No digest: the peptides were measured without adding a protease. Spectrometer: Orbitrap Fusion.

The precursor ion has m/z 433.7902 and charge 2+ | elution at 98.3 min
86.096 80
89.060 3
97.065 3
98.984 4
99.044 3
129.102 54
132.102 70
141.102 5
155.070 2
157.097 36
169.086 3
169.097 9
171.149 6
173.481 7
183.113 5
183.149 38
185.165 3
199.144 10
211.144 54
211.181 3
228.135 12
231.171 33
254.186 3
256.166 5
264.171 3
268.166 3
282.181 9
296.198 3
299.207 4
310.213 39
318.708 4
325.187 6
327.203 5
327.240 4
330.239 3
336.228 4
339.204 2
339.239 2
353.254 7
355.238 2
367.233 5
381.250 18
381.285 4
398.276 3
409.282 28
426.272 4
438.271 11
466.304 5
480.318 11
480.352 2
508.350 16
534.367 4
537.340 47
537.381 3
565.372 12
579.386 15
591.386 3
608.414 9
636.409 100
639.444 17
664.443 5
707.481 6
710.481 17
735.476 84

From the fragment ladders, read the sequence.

Precursor: m/z 433.7902; charge: 2+; neutral mass: 865.566 Da.

y ladder as read from the C-terminus, with water plus a proton (19.018) as the base:
y1 132.102: +113.084 = L/I
y2 231.171: +99.069 = V
y3 330.239: +99.068 = V
y 639.444: +309.205 = a gap that this step does not resolve
y 710.481: +71.037 = A
Gap between the last y ion and the whole peptide (MH+): 156.09 = a gap, perhaps R, or G + V

Series: b; read from: N-terminus; start: a proton (1.007):
b 157.097: +156.090 = a gap, perhaps R, or G + V
b 228.135: +71.038 = A
b 325.187: +97.052 = P
b 438.271: +113.084 = L/I
b 537.340: +99.069 = V
b 636.409: +99.069 = V
b 735.476: +99.067 = V
Gap from the last b ion to MH+ - H2O: 113.09 = L/I

These singly charged ions give only part of the sequence: [gap 156.090]APLVVVL. L is written for L/I.

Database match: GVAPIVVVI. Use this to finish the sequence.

Gap 156.090 -> GV (156.090)
Calculated mass 865.564 Da; observed 865.566 Da.

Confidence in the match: 0.99
Peak identities: immonium L/I at 86.096 | a2 at 129.102 | y1 at 132.102 | internal-AP-28 at 141.102 | b2 at 157.097 | internal-AP at 169.097 | internal-VV-28 at 171.149 | internal-PI-28 at 183.149 | internal-VV at 199.144 | internal-PI at 211.144 | b3 at 228.135 | y2 at 231.171 | internal-VAP at 268.166 | internal-API at 282.181 | internal-PIV at 310.213 | b4 at 325.187 | y3 at 330.239 | internal-VAPI at 381.250 | internal-PIVV at 409.282 | b5 at 438.271 | internal-PIVVV at 508.350 | b6 at 537.340 | a7 at 608.414 | b7 at 636.409 | y6 at 639.444 | a8 at 707.481 | y7 at 710.481 | b8 at 735.476